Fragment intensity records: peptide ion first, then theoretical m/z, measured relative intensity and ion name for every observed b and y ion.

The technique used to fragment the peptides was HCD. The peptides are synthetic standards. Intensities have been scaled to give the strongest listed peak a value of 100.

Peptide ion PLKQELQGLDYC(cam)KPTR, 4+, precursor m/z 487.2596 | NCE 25
	555.27; 100.0 y9++
	373.22; 58.6 y3+
	412.71; 53.7 y6++
	619.30; 43.5 y10++
	579.30; 42.4 y14+++
	561.81; 37.9 b10++
	355.22; 35.2 b6++
	616.99; 33.5 y15+++
	413.20; 26.8 y10+++
	470.22; 17.1 y7++
	501.31; 13.1 y4+
	419.25; 12.2 b7++
	526.76; 9.5 y8++
	211.14; 8.1 b2+
	596.34; 7.9 b5+
	675.85; 6.7 y11++
	298.67; 5.8 b5++
	331.18; 5.4 y5++
	661.35; 5.3 y5+
	804.40; 4.9 y13++
	467.30; 4.5 b4+
	709.42; 4.3 b6+
	450.90; 4.1 y11+++
	187.11; 4.0 y3++
	643.34; 3.9 b11++
	723.36; 3.9 b12++
	251.16; 3.4 y4++
	339.24; 3.4 b3+
	175.12; 3.2 y1+
	447.76; 2.7 b8++
	939.44; 2.6 y7+
	276.17; 2.4 y2+
	824.41; 2.3 y6+
	504.30; 2.0 b9++
	740.37; 1.7 y12++
	837.48; 1.3 b7+
	1122.62; 1.0 b10+
	536.60; 1.0 y13+++
	351.51; 0.8 y8+++
	1285.68; 0.8 b11+
	1007.59; 0.6 b9+
	234.15; 0.6 b4++

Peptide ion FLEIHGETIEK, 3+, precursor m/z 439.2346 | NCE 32
	407.21; 100.0 y7++
	676.35; 40.7 y6+
	147.11; 32.8 y1+
	813.41; 24.1 y7+
	276.16; 22.2 y2+
	463.75; 20.9 y8++
	584.81; 18.4 y10++
	528.27; 11.4 y9++
	261.16; 10.4 b2+
	490.29; 8.8 y4+
	926.49; 5.6 y8+
	389.24; 4.2 y3+
	619.33; 3.4 y5+
	390.20; 2.7 b3+
	640.35; 1.3 b5+
	1055.54; 1.2 y9+
	826.41; 1.1 b7+
	697.37; 0.6 b6+
	320.68; 0.4 b5++
	1040.54; 0.3 b9+
	413.71; 0.3 b7++
	349.19; 0.2 b6++

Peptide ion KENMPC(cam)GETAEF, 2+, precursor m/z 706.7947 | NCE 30
	166.09; 100.0 y1+
	503.23; 70.5 b4+
	1118.46; 58.8 b10+
	946.38; 47.9 b8+
	910.36; 41.4 y8+
	1247.50; 34.8 b11+
	1047.42; 29.1 b9+
	760.31; 24.3 b6+
	524.22; 22.9 b9++
	295.13; 16.1 y2+
	817.33; 12.0 b7+
	258.14; 10.5 b2+
	559.73; 10.0 b10++
	624.26; 9.2 b11++
	372.19; 7.1 b3+
	366.17; 5.2 y3+
	473.69; 5.0 b8++
	467.21; 4.0 y4+

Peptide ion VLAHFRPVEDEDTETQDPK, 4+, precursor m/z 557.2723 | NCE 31
	244.17; 100.0 y2+
	704.85; 53.1 b12++
	588.30; 43.0 y5+
	647.33; 20.8 b11++
	582.81; 18.7 b10++
	755.37; 15.1 b13++
	717.34; 15.1 y6+
	213.16; 12.8 b2+
	147.11; 10.0 y1+
	487.25; 9.8 y4+
	819.89; 5.8 b14++
	525.30; 5.5 b9++
	421.26; 4.9 b4+
	359.19; 4.6 y3+
	724.43; 3.8 b6+
	580.61; 3.5 b15+++
	568.32; 3.0 b5+
	818.39; 3.0 y7+
	284.20; 2.7 b3+
	460.78; 1.9 b8++
	362.72; 1.7 b6++
	1164.62; 1.5 b10+
	294.65; 1.3 y5++
	1049.59; 1.3 b9+
	409.70; 1.1 y7++
	1408.69; 1.1 b12+
	503.92; 1.1 b13+++
	920.55; 1.0 b8+
	242.15; 0.9 b6+++
	1509.73; 0.7 b13+
	1293.66; 0.6 b11+

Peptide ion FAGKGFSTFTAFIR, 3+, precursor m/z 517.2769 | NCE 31
	607.36; 100.0 y5+
	506.31; 73.6 y4+
	435.27; 49.0 y3+
	754.42; 27.9 y6+
	796.40; 22.7 b8+
	175.12; 17.8 y1+
	219.11; 15.9 b2+
	666.36; 12.4 y12++
	701.88; 10.7 y13++
	288.20; 9.9 y2+
	943.47; 7.7 b9+
	695.35; 6.6 b7+
	855.47; 5.3 y7+
	461.25; 5.0 b5+
	1146.59; 4.7 y10+
	377.72; 3.6 y6++
	942.50; 3.4 y8+
	304.18; 3.4 y5++
	637.85; 3.3 y11++
	404.23; 2.4 b4+
	522.76; 2.3 b10++
	218.14; 2.2 y3++
	398.70; 1.6 b8++
	276.13; 1.6 b3+
	253.66; 1.6 y4++
	348.18; 1.3 b7++

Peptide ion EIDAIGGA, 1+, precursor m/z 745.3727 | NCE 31
	429.20; 100.0 b4+
	358.16; 54.9 b3+
	317.18; 18.9 y4+
	243.13; 18.0 b2+

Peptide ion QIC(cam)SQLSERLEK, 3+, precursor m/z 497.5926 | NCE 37
	761.42; 100.0 y6+
	874.50; 59.8 y7+
	147.11; 29.1 y1+
	674.38; 19.8 y5+
	381.21; 15.6 y6++
	625.31; 14.3 y10++
	1002.56; 13.7 y8+
	545.34; 13.1 y4+
	1089.59; 10.1 y9+
	437.75; 10.1 y7++
	242.15; 7.7 b2+
	489.21; 6.6 b4+
	276.16; 4.7 y2+
	389.24; 4.4 y3+
	501.78; 3.8 y8++
	672.83; 1.7 b11++
	402.18; 1.4 b3+
	273.17; 1.1 y4++

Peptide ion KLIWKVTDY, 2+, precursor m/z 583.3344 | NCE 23
	924.48; 100.0 y7+
	492.80; 88.8 b8++
	1037.57; 69.7 y8+
	811.40; 58.4 y6+
	355.27; 26.8 b3+
	768.51; 24.4 b6+
	242.19; 24.1 b2+
	625.32; 21.4 y5+
	297.11; 20.4 y2+
	869.56; 17.3 b7+
	541.35; 12.2 b4+
	984.59; 12.1 b8+
	398.16; 12.0 y3+
	182.08; 10.8 y1+
	669.44; 9.4 b5+
	435.28; 5.6 b7++
	497.22; 4.8 y4+

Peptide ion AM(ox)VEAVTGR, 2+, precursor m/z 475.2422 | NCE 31
	731.40; 100.0 y7+
	632.34; 59.4 y6+
	219.08; 58.8 b2+
	503.29; 39.6 y5+
	432.26; 13.0 y4+
	318.15; 10.4 b3+
	333.19; 10.4 y3+
	175.12; 5.1 y1+
	447.19; 4.0 b4+
	232.14; 3.9 y2+
	439.72; 3.8 y8++
	518.23; 1.4 b5+
	775.37; 0.6 b8+
	366.21; 0.6 y7++

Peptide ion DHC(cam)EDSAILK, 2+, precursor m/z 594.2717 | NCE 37
	253.09; 100.0 b2+
	147.11; 46.7 y1+
	260.20; 40.7 y2+
	815.26; 35.7 b7+
	413.12; 20.4 b3+
	935.45; 18.7 y8+
	744.23; 16.5 b6+
	657.19; 15.3 b5+
	928.35; 14.1 b8+
	542.17; 11.6 b4+
	531.35; 8.4 y5+
	536.76; 8.4 y9++
	373.28; 7.6 y3+
	775.42; 6.5 y7+
	646.38; 4.3 y6+
	444.32; 3.2 y4+
	372.62; 1.9 b6++
	1041.43; 1.4 b9+
	408.13; 0.3 b7++

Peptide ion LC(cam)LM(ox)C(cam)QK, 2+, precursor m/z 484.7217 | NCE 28
	695.32; 100.0 y5+
	855.35; 48.1 y6+
	274.12; 46.1 b2+
	428.18; 37.2 y6++
	582.24; 24.9 y4+
	435.20; 14.2 y3+
	147.11; 6.9 y1+
	387.21; 5.3 b3+
	534.24; 2.6 b4+
	275.17; 2.3 y2+
	348.16; 1.6 y5++
	822.33; 0.7 b6+
	694.27; 0.6 b5+